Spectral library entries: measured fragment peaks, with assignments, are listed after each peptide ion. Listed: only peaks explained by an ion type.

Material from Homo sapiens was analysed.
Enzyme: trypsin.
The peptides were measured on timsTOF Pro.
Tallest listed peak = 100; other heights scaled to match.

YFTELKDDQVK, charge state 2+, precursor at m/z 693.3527
283.146   62 (a2)
311.140   17 (b2)
344.183   5 (int TEL)
357.214   12 (y3-NH3)
359.122   18 (int DDQ)
378.166   8 (int FTE)
394.177   9 (b3-H2O)
412.189   23 (b3)
423.243   6 (y7²⁺)
458.188   6 (int DDQV)
472.242   10 (y4-NH3)
478.757   8 (y8-H2O²⁺)
479.250   6 (y8-NH3²⁺)
489.268   27 (y4)
491.250   7 (int FTEL)
513.237   6 (a4)
523.220   28 (b4-H2O)
529.281   19 (y9-H2O²⁺)
538.286   69 (y9²⁺)
541.227   30 (b4)
586.284   16 (y5-H2O)
603.314   9 (y10-NH3²⁺)
604.295   60 (y5)
611.821   43 (y10²⁺)
684.346   27 (prec-H2O²⁺)
684.849   30 (prec-NH3²⁺)
732.388   68 (y6)
782.399   7 (b6)
845.473   86 (y7)
897.430   12 (b7)
956.502   8 (y8-H2O)
974.515   51 (y8)
1012.458   12 (b8)
1058.523   6 (y9-NH3)
1075.560   100 (y9)
1122.503   7 (b9-H2O)
1140.515   16 (b9)
1222.630   11 (y10)
1239.588   9 (b10)
ID confidence: 99%

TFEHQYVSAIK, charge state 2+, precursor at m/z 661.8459
418.267   70 (y4)
487.731   49 (b8-H2O²⁺)
515.229   72 (b4)
517.333   56 (y5)
528.781   33 (y9-H2O²⁺)
529.273   29 (y9-NH3²⁺)
532.251   79 (b9²⁺)
537.783   65 (y9²⁺)
558.232   37 (int EHQY)
611.327   25 (y10²⁺)
643.284   100 (b5)
653.331   44 (prec-NH3²⁺)
680.401   58 (y6)
778.349   29 (a6)
791.425   29 (y7-NH3)
806.350   97 (b6)
808.452   57 (y7)
905.410   63 (b7)
945.523   42 (y8)
974.437   49 (b8-H2O)
992.435   90 (b8)
1046.473   38 (b9-NH3)
1063.478   75 (b9)
1074.561   98 (y9)
ID confidence: 99%